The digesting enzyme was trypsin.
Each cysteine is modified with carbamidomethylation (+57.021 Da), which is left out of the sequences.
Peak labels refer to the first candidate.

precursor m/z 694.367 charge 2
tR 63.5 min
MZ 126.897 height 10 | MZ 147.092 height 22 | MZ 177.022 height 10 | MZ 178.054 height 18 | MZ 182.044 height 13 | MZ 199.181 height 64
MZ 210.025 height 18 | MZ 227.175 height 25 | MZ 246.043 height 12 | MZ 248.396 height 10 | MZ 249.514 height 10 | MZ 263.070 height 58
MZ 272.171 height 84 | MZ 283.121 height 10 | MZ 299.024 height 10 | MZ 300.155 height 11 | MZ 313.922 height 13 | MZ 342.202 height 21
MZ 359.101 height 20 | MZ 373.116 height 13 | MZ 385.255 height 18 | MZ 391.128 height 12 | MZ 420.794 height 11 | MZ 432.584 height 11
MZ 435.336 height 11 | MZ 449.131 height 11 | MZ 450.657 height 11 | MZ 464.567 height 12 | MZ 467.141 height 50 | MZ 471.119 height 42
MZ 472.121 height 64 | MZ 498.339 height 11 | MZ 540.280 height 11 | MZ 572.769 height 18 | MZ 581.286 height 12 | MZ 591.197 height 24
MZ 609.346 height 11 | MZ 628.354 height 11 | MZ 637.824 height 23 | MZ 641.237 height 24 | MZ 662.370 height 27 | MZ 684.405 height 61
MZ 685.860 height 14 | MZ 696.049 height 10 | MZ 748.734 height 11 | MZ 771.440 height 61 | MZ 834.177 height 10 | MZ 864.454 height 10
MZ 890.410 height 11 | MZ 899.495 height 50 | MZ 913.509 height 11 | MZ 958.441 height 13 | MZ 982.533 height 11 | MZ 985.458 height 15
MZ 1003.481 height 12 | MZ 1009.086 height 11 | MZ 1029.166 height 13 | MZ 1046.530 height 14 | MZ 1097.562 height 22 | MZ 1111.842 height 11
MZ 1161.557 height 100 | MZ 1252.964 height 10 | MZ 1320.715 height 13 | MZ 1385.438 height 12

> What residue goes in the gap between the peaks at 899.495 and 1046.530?
The gap comes to 147.035. The residue that fits is methionine (M) with oxidation, residue mass 147.035.

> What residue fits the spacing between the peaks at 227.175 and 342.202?
Measured gap 115.027 versus residue mass 115.027: a match to aspartate (D).

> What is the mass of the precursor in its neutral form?
1386.719 Da, found by subtracting 1.00728 from the m/z and multiplying the difference by 2.

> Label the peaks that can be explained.
- 272.171: y2 +PR
- 385.255: y3 +L
- 498.339: y4 +L
- 684.405: y6 +GE
- 771.440: y7 +S
- 899.495: y8 +Q
- 1046.530: y9 +M[+15.9949]
- 1161.557: y10 +D
- 581.286: y10++
- 637.824: y11++ +L
- 227.175: b2 +IL
- 342.202: b3 +D
- 1003.481: b9
- 982.533: y9-CH4SO
- 1097.562: y10-CH4SO
- 572.769: y10-NH3++
- 985.458: b9-H2O
- 199.181: a2
- 662.370: p-CH4SO++
- 263.070: int DM[+15.9949]
- 300.155: int GEL
- 391.128: int DM[+15.9949]Q

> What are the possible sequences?
ILDM[+15.9949]QSGELLPR
Probability correct: 0.99

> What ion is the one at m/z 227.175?
The peak at m/z 227.175 is the ion b2, which here means the first 2 residues (IL), charge 1+.

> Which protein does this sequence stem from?
Hydrogenase expression/formation protein HypE (hypE, A0A916NVX2), residues 322 to 333.

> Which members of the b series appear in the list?
b2, b3 and b9.